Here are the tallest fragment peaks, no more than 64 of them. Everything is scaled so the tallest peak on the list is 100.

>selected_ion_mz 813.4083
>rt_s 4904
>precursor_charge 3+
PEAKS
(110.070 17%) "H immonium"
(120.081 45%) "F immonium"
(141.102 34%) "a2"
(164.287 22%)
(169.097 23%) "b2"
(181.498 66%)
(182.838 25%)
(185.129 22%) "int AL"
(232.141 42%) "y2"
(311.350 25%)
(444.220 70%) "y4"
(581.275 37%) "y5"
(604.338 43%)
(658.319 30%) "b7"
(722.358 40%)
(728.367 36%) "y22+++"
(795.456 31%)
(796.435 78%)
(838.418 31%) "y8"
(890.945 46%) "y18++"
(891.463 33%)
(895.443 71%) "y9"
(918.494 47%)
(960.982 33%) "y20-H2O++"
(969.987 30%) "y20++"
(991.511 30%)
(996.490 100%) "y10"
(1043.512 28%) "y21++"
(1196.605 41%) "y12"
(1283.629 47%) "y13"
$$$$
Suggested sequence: APSPFGTPEALSSSLTGSGLHPDGR
Confidence in the match: 90%
Close rivals: n/a
Modified residues: none
Chemical formula: C105H164N30O37
Calculated monoisotopic mass: 2437.1874 Da
Error: +6.4 ppm
Matched intensity: 64%
Bond coverage: 13 of 24
Protein: AP2 domain transcription factor AP2XII-4 (AP2XII4, A0A125YU40)
Residues the ladder does not order: A1-P2, G6-T7, P8-S12, S14-L15, S18-L20, P22-D23, G24-R25

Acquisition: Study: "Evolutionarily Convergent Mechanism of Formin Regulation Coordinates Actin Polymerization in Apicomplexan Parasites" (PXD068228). Sample organism: Toxoplasma gondii ME49. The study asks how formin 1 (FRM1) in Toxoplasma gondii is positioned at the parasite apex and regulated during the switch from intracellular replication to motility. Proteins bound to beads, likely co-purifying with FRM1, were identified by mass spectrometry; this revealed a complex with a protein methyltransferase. Sample details: strain: ME49; extract: in-gel tryptic digest. Protease used: trypsin. MS/MS acquired on Orbitrap Eclipse.